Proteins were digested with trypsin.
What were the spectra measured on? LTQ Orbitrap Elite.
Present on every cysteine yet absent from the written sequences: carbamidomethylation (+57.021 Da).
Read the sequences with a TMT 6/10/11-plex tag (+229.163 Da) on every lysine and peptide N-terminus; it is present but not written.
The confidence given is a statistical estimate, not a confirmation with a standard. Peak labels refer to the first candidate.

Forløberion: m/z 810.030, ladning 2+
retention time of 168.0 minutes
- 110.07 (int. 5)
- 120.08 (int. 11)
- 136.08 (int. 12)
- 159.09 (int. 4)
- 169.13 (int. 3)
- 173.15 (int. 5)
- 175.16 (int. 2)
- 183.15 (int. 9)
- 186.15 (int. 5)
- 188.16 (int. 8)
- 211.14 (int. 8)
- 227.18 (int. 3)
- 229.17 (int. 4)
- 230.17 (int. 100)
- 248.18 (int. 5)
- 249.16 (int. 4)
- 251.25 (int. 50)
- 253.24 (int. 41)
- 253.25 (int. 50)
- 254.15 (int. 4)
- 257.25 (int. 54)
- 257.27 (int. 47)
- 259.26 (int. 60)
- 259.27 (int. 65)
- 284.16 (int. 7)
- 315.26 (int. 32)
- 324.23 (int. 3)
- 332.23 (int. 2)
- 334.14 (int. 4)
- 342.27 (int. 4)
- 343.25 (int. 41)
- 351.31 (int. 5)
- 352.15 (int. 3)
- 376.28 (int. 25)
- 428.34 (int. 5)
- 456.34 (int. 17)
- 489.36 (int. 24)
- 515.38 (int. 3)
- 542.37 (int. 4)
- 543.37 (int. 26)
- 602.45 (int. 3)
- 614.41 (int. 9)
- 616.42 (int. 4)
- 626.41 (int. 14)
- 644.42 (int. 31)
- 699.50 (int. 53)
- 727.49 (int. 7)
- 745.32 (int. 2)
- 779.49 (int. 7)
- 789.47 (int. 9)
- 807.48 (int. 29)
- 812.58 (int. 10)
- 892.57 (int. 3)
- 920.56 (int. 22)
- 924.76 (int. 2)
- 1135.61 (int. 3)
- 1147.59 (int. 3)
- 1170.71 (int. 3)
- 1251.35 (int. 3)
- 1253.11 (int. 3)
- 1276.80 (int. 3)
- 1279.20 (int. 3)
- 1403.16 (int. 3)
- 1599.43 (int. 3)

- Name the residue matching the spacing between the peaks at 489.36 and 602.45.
  The match is leucine or isoleucine (L/I): gap 113.09, residue mass 113.08.

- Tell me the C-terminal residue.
  K, lysine.

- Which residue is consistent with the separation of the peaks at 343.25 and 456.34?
  The observed gap, 113.09, agrees with the residue mass of leucine or isoleucine (L/I), 113.08.

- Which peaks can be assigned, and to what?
  y1 +K = 376.28 | y2 +I = 489.36 | y3 +I = 602.45 | y4 +P = 699.50 | y5 +L = 812.58 | y9 = 1276.80 | b1 +I = 343.25 | b2 +I = 456.34 | b3 +S = 543.37 | b4 +T = 644.42 | b5 +Y = 807.48 | b6 +L = 920.56 | b4-H2O = 626.41 | b5-H2O = 789.47 | a1 = 315.26 | a2 = 428.34 | a3 = 515.38 | a4 = 616.42 | a5 = 779.49 | a6 = 892.57 | internal-LPI = 324.23 | internal-STY-H2O = 334.14 | internal-STY = 352.15 | imm. Y = 136.08 | whole tag = 230.17

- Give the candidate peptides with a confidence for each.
  IISTYLPIIK (prob. 0.99)

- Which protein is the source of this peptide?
  Solute carrier family 26, member 5 (MGAL_10B073175, A0A8B6BRP8), residues 93 to 102 (shared; other genes: 1).

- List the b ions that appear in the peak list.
  b1, b2, b3, b4, b5 and b6.